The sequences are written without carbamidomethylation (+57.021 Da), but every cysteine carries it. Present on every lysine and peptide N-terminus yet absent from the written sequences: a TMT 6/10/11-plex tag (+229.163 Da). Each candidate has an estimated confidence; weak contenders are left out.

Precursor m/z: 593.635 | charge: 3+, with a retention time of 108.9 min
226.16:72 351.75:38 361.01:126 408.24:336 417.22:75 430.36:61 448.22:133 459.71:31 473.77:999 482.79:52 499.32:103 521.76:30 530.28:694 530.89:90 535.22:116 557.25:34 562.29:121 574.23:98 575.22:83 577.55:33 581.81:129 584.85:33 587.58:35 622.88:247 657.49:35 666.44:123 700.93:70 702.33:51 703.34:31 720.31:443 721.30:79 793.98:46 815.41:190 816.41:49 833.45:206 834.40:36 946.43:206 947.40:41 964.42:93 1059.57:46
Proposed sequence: SLCPQMLQGSSWR (prob. 0.99)
PTMs: only the fixed ones | Molecular formula: C73[13C]4H124N21[15N]O22S2 | Calculated mass: 1777.8807 Da | Matched intensity: 86% | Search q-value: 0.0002 | Neutral mass: 1777.883 Da
Peak annotations:
m/z 351.75: y6-H2O^2+
m/z 361.01: y6^2+ or y2
m/z 408.24: b5^2+ or y7-H2O^2+
m/z 417.22: y7^2+
m/z 430.36: b2
m/z 448.22: y3
m/z 473.77: b6^2+
m/z 482.79: y8^2+
m/z 530.28: b7^2+
m/z 535.22: y4
m/z 562.29: a3
m/z 574.23: y5-H2O
m/z 587.58: precursor-H2O^3+
m/z 622.88: b9^2+
m/z 657.49: b10-H2O^2+
m/z 666.44: b10^2+ or y11-H2O^2+
m/z 700.93: b11-H2O^2+
m/z 702.33: y6-H2O
m/z 720.31: y6
m/z 721.30: y6 M+1
m/z 793.98: b12-H2O^2+
m/z 815.41: b5
m/z 833.45: y7
m/z 834.40: y7 M+1
m/z 946.43: b6
m/z 964.42: y8
m/z 1059.57: b7

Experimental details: The origin of the sample is Homo sapiens. Sample details: run type: fraction series; strain: Jurkat; material: cells; health: T-cell acute lymphoblastic leukemia cell line; time: 4 hours; tmt channels: vehicle (DMSO) x3, ALV1 1 µM, ALV2 1 µM; fraction: 1. Protease for the digest: trypsin. Mass spectrometer: Orbitrap Fusion Lumos. Fragmentation method: CID. Fragment masses are of low resolution, good to about 0.5 m/z.